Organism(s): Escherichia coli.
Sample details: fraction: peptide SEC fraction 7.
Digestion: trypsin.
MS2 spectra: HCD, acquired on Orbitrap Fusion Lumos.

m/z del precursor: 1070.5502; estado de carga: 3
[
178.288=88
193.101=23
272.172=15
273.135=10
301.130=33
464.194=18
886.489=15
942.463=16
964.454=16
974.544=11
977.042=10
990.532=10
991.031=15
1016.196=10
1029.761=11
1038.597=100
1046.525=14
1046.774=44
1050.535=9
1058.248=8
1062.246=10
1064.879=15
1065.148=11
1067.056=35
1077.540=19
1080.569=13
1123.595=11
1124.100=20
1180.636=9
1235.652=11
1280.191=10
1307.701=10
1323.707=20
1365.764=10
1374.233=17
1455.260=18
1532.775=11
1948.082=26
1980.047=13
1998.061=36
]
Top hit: YHYTSAQILPHDSYLINLGHPVTEALEK [fairly high, 90%]
Calculated mass: 3208.6193 Da; Intensity explained: 32%; Bonds covered: 8 of 27; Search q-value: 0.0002; Source protein: Probable endonuclease 4 (nfo, P0A6C2); Organism: Escherichia coli; Observed mass: 3208.629 Da; Order not fixed by the main ion series: T4-I8, P10-I16, N17-L18, G19-H20, P21-K28
Fragment annotation: 886.489 (y8), 1080.569 (y10), 1307.701 (y12), 1067.056 (y19++), 1123.595 (y20++), 1455.260 (y26++), 1016.196 (y27+++), 301.130 (b2), 464.194 (b3), 964.454 (b8), 1077.540 (b9), 1235.652 (y22-NH3++), 273.135 (a2), 1064.879 (precursor-NH3+++), 1124.100 (y20++ M+1)